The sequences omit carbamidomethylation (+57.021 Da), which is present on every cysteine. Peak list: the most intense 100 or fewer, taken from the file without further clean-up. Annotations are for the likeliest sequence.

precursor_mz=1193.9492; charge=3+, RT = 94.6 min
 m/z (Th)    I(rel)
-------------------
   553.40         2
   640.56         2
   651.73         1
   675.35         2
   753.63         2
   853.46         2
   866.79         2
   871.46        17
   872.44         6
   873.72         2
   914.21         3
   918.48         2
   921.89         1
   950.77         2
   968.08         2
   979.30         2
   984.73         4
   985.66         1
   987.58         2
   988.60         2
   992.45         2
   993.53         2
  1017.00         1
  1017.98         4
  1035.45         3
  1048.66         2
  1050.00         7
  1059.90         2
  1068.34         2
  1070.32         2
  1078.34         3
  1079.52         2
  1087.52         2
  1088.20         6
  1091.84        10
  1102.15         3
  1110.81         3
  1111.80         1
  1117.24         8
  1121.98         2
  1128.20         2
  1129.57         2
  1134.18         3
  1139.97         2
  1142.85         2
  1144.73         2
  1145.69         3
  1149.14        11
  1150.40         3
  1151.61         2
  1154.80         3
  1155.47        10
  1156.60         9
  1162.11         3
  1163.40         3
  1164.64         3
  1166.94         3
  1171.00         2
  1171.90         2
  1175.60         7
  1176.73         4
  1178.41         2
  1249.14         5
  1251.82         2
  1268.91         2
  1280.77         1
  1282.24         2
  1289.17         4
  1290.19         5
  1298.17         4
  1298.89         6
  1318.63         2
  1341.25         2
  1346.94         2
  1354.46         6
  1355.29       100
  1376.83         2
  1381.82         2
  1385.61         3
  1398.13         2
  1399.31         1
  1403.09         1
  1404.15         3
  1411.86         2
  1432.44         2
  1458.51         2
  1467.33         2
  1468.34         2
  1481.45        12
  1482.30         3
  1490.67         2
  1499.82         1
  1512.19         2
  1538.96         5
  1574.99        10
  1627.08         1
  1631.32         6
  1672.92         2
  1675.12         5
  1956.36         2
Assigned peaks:
871.46,y9
984.73,y10
1467.33,y30 2+
1385.61,b12
1035.45,b20 2+
1091.84,b21 2+
1249.14,b24 2+
1298.89,b25 2+
1355.29,b26 2+
1574.99,b31 2+
1675.12,b33 2+
853.46,y9-H2O
1481.45,b29 2+ or b14-H2O
872.44,y9 iso1
985.66,y10 iso1
ID: WN(+0.98)TEDKVSHVSTGGGASLELLEGKVLPGVDALSNV
Certainty: 70%

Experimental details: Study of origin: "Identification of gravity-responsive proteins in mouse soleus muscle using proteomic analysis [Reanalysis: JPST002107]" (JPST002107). Species sampled: Mus musculus. The protease used was trypsin. Acquisition details: instrument LTQ Orbitrap Elite, fragmentation CID. Fragment tolerance: 0.5 m/z.